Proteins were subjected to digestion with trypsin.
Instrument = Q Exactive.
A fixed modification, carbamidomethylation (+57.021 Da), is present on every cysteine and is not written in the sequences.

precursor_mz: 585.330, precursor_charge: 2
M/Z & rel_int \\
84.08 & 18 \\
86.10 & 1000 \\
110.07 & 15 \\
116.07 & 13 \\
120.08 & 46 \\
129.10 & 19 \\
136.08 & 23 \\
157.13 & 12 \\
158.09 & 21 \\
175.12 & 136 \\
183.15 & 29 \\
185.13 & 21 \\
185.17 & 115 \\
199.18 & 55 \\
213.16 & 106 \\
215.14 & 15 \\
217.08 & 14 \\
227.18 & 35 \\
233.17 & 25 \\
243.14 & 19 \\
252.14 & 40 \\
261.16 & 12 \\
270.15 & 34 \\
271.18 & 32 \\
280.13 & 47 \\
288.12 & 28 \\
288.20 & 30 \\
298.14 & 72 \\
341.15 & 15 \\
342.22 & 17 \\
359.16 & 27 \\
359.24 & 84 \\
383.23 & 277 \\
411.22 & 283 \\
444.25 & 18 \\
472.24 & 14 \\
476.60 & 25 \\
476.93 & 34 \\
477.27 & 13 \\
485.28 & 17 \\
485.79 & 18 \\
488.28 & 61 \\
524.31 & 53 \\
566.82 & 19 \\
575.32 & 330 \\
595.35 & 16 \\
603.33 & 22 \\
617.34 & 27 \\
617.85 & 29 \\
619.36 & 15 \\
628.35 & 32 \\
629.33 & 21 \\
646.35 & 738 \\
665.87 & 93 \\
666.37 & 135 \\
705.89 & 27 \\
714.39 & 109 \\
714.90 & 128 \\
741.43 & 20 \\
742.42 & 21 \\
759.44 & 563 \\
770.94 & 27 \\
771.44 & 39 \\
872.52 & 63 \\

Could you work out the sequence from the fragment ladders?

The 2+ precursor ion, m/z 585.330, has neutral mass 1168.645 Da.

Starting from water plus a proton (19.018), the y series reads from the C-terminus:
y1 175.12: +156.10 = R
y2 288.20: +113.08 = L/I
y3 359.24: +71.04 = A
y4 488.28: +129.04 = E
y5 575.32: +87.04 = S
y6 646.35: +71.03 = A
y7 759.44: +113.09 = L/I
y8 872.52: +113.08 = L/I
Subtract the last y ion from the whole peptide (MH+): 297.13 = a gap, not read here

Beginning at a proton (1.007), read the b ions from the N-terminus:
b 298.14: +297.13 = a gap, not read here
b 411.22: +113.08 = L/I
b 524.31: +113.09 = L/I
b 595.35: +71.04 = A

These steps get as far as [gap 297.13]LLASEALR, leaving the gaps open. Read L as L or I.

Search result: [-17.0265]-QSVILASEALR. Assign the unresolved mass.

297.13: [-17.0265]-QSV, 297.132 by calculation
Total: 1168.645 Da calculated, 1168.645 Da from the precursor.

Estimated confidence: almost certain
Assigned peaks:
86.10 → imm(L/I)
157.13 → int. LA-CO
158.09 → y1-NH3
175.12 → y1
185.13 → int. LA
185.17 → int. VI-CO
199.18 → int. IL-CO
213.16 → int. VI
217.08 → int. SE
227.18 → int. IL
270.15 → a3
271.18 → y2-NH3
280.13 → b3-H2O
288.12 → int. ASE
288.20 → y2
298.14 → b3
342.22 → y3-NH3
359.16 → int. ASEA
359.24 → y3
383.23 → a4
411.22 → b4
488.28 → y4
524.31 → b5
575.32 → y5
595.35 → b6
628.35 → y6-H2O
629.33 → y6-NH3
646.35 → y6
741.43 → y7-H2O
759.44 → y7
872.52 → y8